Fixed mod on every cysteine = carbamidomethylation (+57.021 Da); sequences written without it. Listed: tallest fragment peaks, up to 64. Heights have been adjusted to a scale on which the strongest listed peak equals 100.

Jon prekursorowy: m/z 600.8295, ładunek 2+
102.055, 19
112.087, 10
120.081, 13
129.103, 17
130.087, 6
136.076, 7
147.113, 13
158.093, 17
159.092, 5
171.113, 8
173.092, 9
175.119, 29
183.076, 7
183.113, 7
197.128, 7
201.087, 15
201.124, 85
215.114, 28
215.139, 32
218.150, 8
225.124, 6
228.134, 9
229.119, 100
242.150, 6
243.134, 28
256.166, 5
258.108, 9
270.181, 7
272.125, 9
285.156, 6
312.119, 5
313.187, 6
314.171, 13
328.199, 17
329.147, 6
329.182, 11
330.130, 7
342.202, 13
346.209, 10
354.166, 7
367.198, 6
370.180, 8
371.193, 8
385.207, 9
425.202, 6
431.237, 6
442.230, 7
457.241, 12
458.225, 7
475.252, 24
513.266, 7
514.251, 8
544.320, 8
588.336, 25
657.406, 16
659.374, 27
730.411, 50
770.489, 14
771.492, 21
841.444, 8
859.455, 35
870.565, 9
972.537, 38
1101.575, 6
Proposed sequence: VELEAALQ[+0.9840]QAK
Posterior probability: 98%
Elemental formula: C52H89N13O19; Calculated monoisotopic mass: 1199.6398 Da; Mass error: +3.9 ppm; Source protein: Keratin, type II cytoskeletal 4 (KRT4, P19013); Location: 402-412; Taxon: Homo sapiens; Measured neutral mass: 1199.644 Da
Identified fragments:
m/z 102.055: imm E
m/z 129.103: y1-H2O
m/z 130.087: y1-NH3
m/z 147.113: y1
m/z 201.124: a2
m/z 215.139: internal-EL-CO
m/z 218.150: y2
m/z 225.124: internal-EL-H2O
m/z 229.119: b2
m/z 243.134: internal-EL
m/z 256.166: internal-AAL
m/z 258.108: internal-Q[+0.9840]Q
m/z 272.125: internal-EAA
m/z 314.171: internal-LEA
m/z 328.199: y3-H2O
m/z 329.147: internal-Q[+0.9840]QA
m/z 329.182: y3-NH3
m/z 342.202: b3
m/z 346.209: y3
m/z 371.193: internal-LQ[+0.9840]Q
m/z 385.207: internal-LEAA
m/z 442.230: internal-ALQ[+0.9840]Q
m/z 457.241: y4-H2O
m/z 458.225: y4-NH3
m/z 475.252: y4
m/z 588.336: y5
m/z 659.374: y6
m/z 730.411: y7
m/z 841.444: y8-H2O
m/z 859.455: y8
m/z 972.537: y9
m/z 1101.575: y10
Likely also present: EAEVLLLQQR (2+, m/z 599.85): y1 175.119, b2 201.087, b3 330.130, y3 431.237, y4 544.320, y5 657.406, y6 770.489

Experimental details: Sample origin: Homo sapiens. Recorded for this sample: clinical group: histologically normal; time: adult; material: esophagus; extract: basic reversed-phase peptide fractionation; method: basic reversed-phase fractionation, LTQ Orbitrap Velos; fraction: 05. For digestion, trypsin was used. For these spectra the fragmentation method was HCD.